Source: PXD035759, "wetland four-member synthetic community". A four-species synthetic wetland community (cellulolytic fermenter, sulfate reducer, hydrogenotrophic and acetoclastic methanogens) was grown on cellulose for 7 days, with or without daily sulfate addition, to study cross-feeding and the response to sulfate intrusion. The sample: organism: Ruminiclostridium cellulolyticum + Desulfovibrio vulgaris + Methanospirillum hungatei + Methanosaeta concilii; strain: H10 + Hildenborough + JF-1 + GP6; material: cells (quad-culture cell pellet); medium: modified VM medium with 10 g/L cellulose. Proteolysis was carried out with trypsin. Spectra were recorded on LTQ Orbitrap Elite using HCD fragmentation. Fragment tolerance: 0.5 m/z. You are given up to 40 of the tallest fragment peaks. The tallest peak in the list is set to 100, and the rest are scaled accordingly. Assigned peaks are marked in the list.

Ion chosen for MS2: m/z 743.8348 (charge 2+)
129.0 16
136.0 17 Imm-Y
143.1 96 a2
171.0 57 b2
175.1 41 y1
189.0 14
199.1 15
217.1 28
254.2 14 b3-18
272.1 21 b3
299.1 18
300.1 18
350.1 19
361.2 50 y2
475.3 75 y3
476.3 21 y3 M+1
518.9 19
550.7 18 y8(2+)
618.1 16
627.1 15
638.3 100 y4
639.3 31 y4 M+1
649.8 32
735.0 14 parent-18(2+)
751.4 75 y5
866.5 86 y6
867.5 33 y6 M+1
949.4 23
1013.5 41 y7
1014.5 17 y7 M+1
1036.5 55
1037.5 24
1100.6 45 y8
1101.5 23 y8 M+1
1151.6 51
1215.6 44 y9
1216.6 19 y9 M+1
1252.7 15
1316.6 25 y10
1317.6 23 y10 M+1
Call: GLTDSM[Oxidation]DLYNWR
ID confidence: 0.99
Other candidates: -
Modified residues: oxidation on M6; Calculated mass: 1485.6558 Da; Mass error: -0.5 ppm; Bond coverage: 10 of 11; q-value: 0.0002; Source protein: Phage tail region protein (Ccel_1502, B8I228); Protein's organism: Ruminiclostridium cellulolyticum; Residues whose order the peaks leave open: G1-L2